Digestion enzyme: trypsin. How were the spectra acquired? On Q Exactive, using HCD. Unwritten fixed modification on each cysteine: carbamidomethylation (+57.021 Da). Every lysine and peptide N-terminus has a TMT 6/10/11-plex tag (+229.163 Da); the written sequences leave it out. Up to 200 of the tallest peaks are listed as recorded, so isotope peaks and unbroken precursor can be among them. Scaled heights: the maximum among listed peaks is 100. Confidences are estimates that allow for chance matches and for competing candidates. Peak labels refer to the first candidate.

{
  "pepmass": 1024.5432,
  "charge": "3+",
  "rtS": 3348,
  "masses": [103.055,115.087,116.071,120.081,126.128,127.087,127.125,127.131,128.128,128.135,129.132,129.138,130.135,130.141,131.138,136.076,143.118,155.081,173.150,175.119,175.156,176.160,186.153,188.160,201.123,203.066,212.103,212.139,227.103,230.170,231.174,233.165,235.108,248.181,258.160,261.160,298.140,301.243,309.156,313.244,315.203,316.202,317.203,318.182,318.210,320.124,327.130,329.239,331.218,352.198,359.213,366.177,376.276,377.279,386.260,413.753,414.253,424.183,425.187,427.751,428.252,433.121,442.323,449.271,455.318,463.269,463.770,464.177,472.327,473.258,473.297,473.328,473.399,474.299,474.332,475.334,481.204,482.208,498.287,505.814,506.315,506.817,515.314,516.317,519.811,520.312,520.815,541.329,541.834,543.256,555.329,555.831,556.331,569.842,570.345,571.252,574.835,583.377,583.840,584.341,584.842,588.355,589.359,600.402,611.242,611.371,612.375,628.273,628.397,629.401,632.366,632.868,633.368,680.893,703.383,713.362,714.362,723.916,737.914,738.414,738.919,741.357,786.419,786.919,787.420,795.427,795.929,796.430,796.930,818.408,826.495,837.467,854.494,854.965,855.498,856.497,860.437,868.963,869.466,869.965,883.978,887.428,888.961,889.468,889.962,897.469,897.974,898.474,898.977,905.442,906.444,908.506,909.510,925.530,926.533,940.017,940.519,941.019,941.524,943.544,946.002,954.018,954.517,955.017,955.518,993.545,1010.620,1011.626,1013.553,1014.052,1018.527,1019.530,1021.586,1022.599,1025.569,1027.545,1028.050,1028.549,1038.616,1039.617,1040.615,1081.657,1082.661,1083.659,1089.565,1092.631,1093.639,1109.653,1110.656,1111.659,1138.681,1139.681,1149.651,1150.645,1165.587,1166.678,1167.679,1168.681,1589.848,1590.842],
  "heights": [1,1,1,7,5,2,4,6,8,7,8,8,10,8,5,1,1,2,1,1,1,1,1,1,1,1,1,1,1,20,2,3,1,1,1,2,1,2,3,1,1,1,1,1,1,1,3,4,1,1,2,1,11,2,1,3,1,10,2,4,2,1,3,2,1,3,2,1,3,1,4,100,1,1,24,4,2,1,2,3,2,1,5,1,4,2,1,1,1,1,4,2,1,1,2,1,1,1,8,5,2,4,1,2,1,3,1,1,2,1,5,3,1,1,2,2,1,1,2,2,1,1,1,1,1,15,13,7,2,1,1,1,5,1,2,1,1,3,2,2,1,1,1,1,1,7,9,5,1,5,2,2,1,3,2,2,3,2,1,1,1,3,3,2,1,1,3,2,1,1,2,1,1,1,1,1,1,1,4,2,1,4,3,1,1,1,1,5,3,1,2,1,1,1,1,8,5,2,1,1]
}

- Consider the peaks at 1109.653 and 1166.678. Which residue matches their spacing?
  Gap of 57.025 observed, consistent with residue mass 57.021 for glycine (G).

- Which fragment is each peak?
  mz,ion
376.276,y1 +K
473.328,y2 +P
588.355,y3 +D
703.383,y4 +D
352.198,y4++
818.408,y5 +D
905.442,y6 +S
1018.527,y7 +L
1165.587,y8 +F
359.213,b1 +E
515.314,b2 +R
258.160,b2++
628.397,b3 +I
854.494,b5 +PE
427.751,b5++
925.530,b6 +A
463.269,b6++
1038.616,b7 +L
519.811,b7++
1109.653,b8 +A
555.329,b8++
1166.678,b9 +G
583.840,b9++
632.366,b10++ +P
680.893,b11++ +P
737.914,b12++ +N
1589.848,b13 +D
795.427,b13++
868.963,b14++ +F
897.469,b15++ +G
954.018,b16++ +L
1027.545,b17++ +F
455.318,y2-H2O
570.345,y3-H2O
887.428,y6-H2O
498.287,b2-NH3
611.371,b3-NH3
837.467,b5-NH3
908.506,b6-NH3
1021.586,b7-NH3
1092.631,b8-NH3
1149.651,b9-NH3
574.835,b9-H2O++
786.419,b13-H2O++
786.919,b13-NH3++
888.961,b15-NH3++
331.218,a1
600.402,a3
826.495,a5
1010.620,a7
1081.657,a8
1138.681,a9
127.087,internal GP-CO
155.081,internal GP
201.123,internal LS
203.066,internal SD
212.103,internal PN
227.103,internal PE
233.165,internal LF-CO
261.160,internal LF
298.140,internal PEA
309.156,internal PPN
318.182,internal FGL
320.124,internal DFG
327.130,internal PND
366.177,internal GPPN
424.183,internal PPND
433.121,internal SDDD
571.252,internal PPNDF
628.273,internal PPNDFG
120.081,immonium F
230.170,cleaved tag
126.128,tag reporter
127.125,tag reporter
127.131,tag reporter
128.128,tag reporter
128.135,tag reporter
129.132,tag reporter
129.138,tag reporter
130.135,tag reporter
130.141,tag reporter
131.138,tag reporter
231.174,cleaved tag isotope
377.279,y1 isotope
425.187,internal PPND isotope
428.252,b5++ isotope
463.770,b6++ isotope
474.332,y2 isotope
475.334,y2 2nd isotope
516.317,b2 isotope
520.312,b7++ isotope
520.815,b7++ 2nd isotope
555.831,b8++ isotope
556.331,b8++ 2nd isotope
584.341,b9++ isotope
584.842,b9++ 2nd isotope
589.359,y3 isotope
612.375,b3-NH3 isotope
629.401,b3 isotope
632.868,b10++ isotope
633.368,b10++ 2nd isotope
738.414,b12++ isotope
738.919,b12++ 2nd isotope
787.420,b13-NH3++ isotope
795.929,b13++ isotope
796.430,b13++ 2nd isotope
796.930,b13++ 3rd isotope
855.498,b5 isotope
856.497,b5 2nd isotope
869.466,b14++ isotope
869.965,b14++ 2nd isotope
889.468,b15-NH3++ isotope
889.962,b15-NH3++ 2nd isotope
897.974,b15++ isotope
898.474,b15++ 2nd isotope
898.977,b15++ 3rd isotope
906.444,y6 isotope
909.510,b6-NH3 isotope
926.533,b6 isotope
954.517,b16++ isotope
955.017,b16++ 2nd isotope
955.518,b16++ 3rd isotope
1011.626,a7 isotope
1019.530,y7 isotope
1028.050,b17++ isotope
1028.549,b17++ 2nd isotope
1039.617,b7 isotope
1040.615,b7 2nd isotope
1082.661,a8 isotope
1083.659,a8 2nd isotope
1093.639,b8-NH3 isotope
1110.656,b8 isotope
1111.659,b8 2nd isotope
1139.681,a9 isotope
1150.645,b9-NH3 isotope
1167.679,b9 isotope
1168.681,b9 2nd isotope
1590.842,b13 isotope

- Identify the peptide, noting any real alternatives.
  ERIPEALAGPPNDFGLFLSDDDPK
How sure: almost certain
Not ruled out: none

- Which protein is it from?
  Talin-1 (Tln1, P26039), residues 34 to 57.

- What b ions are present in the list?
  b1, b2, b3, b5, b6, b7, b8, b9, b10, b11, b12, b13, b14, b15, b16 and b17.

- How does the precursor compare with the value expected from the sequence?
  Theoretical m/z = 1024.5412, thus error = +2.0 ppm.